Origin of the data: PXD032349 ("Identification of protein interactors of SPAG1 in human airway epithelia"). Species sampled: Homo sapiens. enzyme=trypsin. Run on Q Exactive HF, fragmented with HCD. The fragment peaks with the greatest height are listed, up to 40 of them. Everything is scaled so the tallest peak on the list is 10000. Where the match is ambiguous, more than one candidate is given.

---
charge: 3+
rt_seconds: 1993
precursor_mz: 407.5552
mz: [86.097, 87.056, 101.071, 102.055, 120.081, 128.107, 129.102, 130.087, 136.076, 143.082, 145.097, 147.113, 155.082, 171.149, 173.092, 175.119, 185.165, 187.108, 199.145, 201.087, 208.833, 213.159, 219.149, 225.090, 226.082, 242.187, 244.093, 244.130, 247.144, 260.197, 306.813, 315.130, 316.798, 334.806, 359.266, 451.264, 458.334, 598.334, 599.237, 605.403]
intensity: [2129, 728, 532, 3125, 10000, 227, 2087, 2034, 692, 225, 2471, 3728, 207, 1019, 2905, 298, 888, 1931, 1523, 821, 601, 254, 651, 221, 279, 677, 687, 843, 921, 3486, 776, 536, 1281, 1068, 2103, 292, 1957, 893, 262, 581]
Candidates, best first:
1) TAAENEFVVLK (0.75)
Measured neutral mass: 1219.644 Da
Peak annotations:
imm(L/I): 86.10
imm(N): 87.06
imm(E): 102.06
imm(F): 120.08
y1-H2O: 129.10
y1-NH3: 130.09
internal AA: 143.08
a2: 145.10
y1: 147.11
b2-H2O: 155.08
internal VV-CO: 171.15
b2: 173.09
internal VL-CO: 185.17
internal VV: 199.15
internal AE: 201.09
internal VL: 213.16
internal FV-CO: 219.15
internal EN-H2O: 226.08
y2-H2O: 242.19
internal EN: 244.09
b3: 244.13
internal FV: 247.14
y2: 260.20
internal AEN: 315.13
y3: 359.27
y4: 458.33
b6-NH3: 599.24
y5: 605.40